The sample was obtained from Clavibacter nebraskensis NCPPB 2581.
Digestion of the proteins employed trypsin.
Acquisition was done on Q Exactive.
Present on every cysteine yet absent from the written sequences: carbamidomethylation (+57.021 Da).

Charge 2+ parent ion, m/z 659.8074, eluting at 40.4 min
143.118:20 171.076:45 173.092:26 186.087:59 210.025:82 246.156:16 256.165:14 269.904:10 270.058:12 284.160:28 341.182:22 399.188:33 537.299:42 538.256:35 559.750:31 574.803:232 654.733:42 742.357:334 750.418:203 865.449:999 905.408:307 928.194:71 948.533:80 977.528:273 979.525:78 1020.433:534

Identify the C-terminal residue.
Arginine, R.

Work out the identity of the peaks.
{"186.087": "b2", "246.156": "y2", "538.256": "y4", "742.357": "y6", "905.408": "y7", "1020.433": "y8"}

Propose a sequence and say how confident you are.
ANIDYGFYEAR
Chance of being right: 99%

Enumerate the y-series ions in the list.
y2, y4, y6, y7 and y8.